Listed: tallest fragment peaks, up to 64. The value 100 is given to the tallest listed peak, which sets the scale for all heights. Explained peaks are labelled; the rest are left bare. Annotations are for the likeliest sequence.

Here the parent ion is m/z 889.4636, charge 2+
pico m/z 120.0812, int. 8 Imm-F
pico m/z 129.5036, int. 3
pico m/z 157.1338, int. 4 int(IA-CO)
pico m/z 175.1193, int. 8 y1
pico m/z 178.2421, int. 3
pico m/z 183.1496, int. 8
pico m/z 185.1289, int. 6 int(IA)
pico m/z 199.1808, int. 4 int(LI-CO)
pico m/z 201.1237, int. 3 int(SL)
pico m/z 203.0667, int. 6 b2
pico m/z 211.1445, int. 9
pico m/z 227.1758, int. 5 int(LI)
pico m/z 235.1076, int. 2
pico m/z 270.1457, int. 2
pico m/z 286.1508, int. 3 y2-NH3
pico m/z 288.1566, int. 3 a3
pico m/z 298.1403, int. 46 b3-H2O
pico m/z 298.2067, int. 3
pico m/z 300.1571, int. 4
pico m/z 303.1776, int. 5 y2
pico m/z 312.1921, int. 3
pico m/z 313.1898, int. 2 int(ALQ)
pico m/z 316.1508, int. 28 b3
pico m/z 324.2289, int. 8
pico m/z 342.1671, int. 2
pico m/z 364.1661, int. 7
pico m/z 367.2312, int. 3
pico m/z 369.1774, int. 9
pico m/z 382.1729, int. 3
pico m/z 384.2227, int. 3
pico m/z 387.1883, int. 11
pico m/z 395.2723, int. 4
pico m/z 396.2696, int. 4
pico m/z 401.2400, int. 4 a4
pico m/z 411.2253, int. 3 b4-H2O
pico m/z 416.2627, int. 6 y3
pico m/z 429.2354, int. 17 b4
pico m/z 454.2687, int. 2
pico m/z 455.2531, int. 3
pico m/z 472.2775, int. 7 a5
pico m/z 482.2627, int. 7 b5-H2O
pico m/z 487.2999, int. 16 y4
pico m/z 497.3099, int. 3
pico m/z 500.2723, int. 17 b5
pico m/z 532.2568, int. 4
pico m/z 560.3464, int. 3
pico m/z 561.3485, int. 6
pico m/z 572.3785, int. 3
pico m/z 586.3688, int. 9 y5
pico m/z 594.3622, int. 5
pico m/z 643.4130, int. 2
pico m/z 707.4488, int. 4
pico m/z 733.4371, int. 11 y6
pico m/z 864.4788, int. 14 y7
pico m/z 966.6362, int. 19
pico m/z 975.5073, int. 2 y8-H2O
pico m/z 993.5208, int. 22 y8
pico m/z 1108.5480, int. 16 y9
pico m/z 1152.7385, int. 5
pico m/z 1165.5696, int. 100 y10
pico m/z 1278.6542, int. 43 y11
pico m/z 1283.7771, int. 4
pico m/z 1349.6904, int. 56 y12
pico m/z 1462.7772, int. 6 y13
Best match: DSLIAIGDEMFVALQR - near certain, 99%
Mods: none
Chemical formula: C78H128N20O25S
Theoretical neutral mass: 1776.9080 Da
Error: +2.6 ppm
Share of listed intensity explained: 76%
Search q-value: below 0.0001
Apparently also in the isolation window: FSFLMSVPIIAGAALLK/2 at m/z 889.52, with 235.1076 (b2), 572.3785 (y6), 643.4130 (y7), 966.6362 (y10), 1152.7385 (y12), 1283.7771 (y13)

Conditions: Sample origin: Moorella thermoacetica ATCC 39073. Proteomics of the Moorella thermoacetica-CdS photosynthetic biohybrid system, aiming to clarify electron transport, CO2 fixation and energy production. Sample conditions: strain: ATCC 39073. For digestion, trypsin was used. Data were collected with HCD fragmentation on Orbitrap Fusion Lumos.